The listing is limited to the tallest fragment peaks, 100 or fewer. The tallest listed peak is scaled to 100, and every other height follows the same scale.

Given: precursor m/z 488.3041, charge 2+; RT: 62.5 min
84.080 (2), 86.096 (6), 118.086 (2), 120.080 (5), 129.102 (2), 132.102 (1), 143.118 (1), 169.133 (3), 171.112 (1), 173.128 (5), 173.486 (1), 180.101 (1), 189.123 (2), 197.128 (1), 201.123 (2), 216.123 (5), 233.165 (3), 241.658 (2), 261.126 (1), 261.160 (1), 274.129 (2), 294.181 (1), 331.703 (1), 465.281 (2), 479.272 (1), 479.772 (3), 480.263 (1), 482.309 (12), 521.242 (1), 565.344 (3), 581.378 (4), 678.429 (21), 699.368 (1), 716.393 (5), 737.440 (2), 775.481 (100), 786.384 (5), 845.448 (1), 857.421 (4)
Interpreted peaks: y1 +L (132.102); y4 +PPR (482.309); y4++ (241.658); y5 +V (581.378); y6 +P (678.429); y7 +P (775.481); b2 +SL (201.123); y4-NH3 (465.281); a2 (173.128); PV-CO internal (169.133); PV internal (197.128); PPV internal (294.181); imm. L/I (86.096)
Candidates, best first:
  SLPPVPPRL (almost certain, 99%)
Chemical formula: C46H78N12O11 | Precursor error: +2.4 ppm | Bonds covered: 5 of 8 | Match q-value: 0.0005 | Neutral mass: 974.594 Da | Residues whose order the peaks leave open: S1-L2, P6-R8

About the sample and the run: The sample is from Homo sapiens. Recorded for this sample: run type: fraction series; strain: SK-N-MC expressing HLA-A*02:01; material: cells; health: Ewing sarcoma; treatment: untreated; extract: HLA class I peptides (bb7.2 immunoprecipitation); fraction: 10. The peptides went into the measurement without being digested by a protease. Mass spectrometer used: Orbitrap Fusion.